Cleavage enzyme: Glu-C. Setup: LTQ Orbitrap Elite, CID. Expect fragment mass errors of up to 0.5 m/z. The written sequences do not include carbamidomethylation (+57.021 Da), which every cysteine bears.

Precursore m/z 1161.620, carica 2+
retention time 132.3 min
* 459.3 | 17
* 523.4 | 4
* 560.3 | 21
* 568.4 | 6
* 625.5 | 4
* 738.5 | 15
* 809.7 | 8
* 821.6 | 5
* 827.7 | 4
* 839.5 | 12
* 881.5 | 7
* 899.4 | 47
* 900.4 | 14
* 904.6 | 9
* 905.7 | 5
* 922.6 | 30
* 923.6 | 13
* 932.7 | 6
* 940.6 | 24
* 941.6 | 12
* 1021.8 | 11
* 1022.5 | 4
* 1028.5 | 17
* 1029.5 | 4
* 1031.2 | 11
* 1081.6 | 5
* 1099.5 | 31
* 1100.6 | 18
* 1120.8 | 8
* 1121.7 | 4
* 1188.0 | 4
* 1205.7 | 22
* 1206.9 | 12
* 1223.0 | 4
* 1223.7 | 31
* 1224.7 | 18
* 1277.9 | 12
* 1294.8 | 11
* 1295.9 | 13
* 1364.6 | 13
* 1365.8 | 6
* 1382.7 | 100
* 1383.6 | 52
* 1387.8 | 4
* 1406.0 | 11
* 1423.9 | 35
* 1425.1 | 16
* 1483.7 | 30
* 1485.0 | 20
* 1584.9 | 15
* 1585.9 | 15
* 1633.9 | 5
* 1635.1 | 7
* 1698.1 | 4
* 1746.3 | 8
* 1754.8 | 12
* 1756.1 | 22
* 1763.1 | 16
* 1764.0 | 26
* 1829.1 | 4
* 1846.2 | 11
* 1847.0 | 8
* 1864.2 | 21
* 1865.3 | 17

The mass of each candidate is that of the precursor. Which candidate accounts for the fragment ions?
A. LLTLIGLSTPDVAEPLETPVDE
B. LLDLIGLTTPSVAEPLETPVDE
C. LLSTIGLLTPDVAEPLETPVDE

B, namely LLDLIGLTTPSVAEPLETPVDE.

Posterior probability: 0.99
Labelled peaks: 459.3 y4, 560.3 y5, 568.4 b5, 625.5 b6, 738.5 b7, 821.6 b8-H2O, 839.5 b8, 881.5 y8-H2O, 899.4 y8, 900.4 y8 isotope, 922.6 b9-H2O, 923.6 b9-H2O isotope, 940.6 b9, 941.6 b9 isotope, 1028.5 y9, 1029.5 y9 isotope, 1081.6 y10-H2O, 1099.5 y10, 1100.6 y10 isotope, 1205.7 b12-H2O, 1206.9 b12-H2O isotope, 1223.7 b12, 1224.7 b12 isotope, 1294.8 b13, 1364.6 y13-H2O, 1365.8 y13-H2O isotope, 1382.7 y13, 1383.6 y13 isotope, 1423.9 b14, 1483.7 y14, 1584.9 y15, 1585.9 y15 isotope, 1633.9 b16, 1754.8 y17, 1763.1 b17, 1864.2 b18, 1865.3 b18 isotope